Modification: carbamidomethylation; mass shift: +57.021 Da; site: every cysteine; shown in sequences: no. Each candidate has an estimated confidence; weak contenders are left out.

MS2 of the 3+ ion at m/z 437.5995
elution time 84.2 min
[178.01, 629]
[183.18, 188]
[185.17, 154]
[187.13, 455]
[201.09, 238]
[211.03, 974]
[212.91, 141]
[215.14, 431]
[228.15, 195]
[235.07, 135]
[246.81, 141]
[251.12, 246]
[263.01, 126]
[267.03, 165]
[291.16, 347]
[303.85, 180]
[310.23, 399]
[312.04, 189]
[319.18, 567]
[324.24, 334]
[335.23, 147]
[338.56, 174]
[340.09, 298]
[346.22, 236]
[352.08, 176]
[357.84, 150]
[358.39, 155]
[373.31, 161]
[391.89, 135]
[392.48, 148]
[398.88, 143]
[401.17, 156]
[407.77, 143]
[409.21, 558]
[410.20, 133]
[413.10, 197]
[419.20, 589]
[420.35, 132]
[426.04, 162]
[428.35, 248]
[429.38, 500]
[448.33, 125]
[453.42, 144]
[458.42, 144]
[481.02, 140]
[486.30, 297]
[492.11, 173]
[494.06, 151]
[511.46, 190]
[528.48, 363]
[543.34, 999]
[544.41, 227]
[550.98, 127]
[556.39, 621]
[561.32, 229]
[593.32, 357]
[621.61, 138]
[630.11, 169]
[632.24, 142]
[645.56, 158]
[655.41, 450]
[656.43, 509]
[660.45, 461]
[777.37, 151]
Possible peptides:
- PLVVFVLGGPGAGK [secure, 99%]
PTMs: none
Elemental formula: C63H103N15O15
Theoretical neutral mass: 1309.7758 Da
Intensity explained: 37%
Cleavages seen: 8 of 13
Protein: UMP-CMP kinase (Cmpk1, Q9DBP5)
Position in protein: 3-16
Order not shown by the fragments: P1-L2, P10-K14
Peak annotations:
183.18 → a2
211.03 → b2
215.14 → y5(2+)
310.23 → b3
409.21 → b4
410.20 → b4 iso1
429.38 → y5
486.30 → y6
543.34 → y7
544.41 → y7 iso1
550.98 → y12(2+)
556.39 → b5
655.41 → b6
656.43 → y8

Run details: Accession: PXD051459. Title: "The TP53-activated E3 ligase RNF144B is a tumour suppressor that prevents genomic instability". In terms of species, the sample is from Mus musculus. Sample conditions: material: oncogene-expressing (E1A, HRas G12V) mouse embryonic fibroblasts; genotype: control shRNA (Renilla); medium: DMEM with 10% FBS. Protease: trypsin. Spectra from Orbitrap Eclipse, fragmentation method HCD. The fragment scans are low resolution (about ±0.5 m/z).